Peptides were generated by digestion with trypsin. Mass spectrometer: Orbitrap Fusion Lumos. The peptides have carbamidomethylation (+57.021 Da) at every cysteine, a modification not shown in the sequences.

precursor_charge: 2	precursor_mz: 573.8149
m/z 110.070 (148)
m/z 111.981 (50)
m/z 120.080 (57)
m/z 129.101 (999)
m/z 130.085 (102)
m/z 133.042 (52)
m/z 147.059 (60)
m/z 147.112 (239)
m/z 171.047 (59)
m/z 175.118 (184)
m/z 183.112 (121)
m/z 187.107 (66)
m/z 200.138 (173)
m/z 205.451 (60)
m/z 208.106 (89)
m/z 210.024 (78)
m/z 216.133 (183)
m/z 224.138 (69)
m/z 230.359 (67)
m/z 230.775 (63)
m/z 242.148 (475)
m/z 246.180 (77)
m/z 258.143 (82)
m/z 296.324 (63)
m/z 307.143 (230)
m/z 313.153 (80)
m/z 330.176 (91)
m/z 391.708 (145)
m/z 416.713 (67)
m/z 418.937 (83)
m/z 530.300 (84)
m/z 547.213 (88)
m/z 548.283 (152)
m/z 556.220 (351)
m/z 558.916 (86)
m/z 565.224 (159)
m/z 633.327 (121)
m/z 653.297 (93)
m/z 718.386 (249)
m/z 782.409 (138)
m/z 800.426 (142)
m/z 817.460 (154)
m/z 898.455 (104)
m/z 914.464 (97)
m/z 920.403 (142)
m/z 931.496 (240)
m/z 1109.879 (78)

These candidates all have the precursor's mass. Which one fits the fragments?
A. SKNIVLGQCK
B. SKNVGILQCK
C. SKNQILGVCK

Selected: B, SKNVGILQCK.

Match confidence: high
Peak identities: 147.112 y1, 307.143 y2, 548.283 y4, 718.386 y6, 817.460 y7, 931.496 y8, 530.300 y9 2+, 216.133 b2, 330.176 b3, 129.101 y1-H2O, 130.085 y1-NH3, 800.426 y7-NH3, 914.464 y8-NH3, 313.153 b3-NH3, 133.042 Imm-C(cam)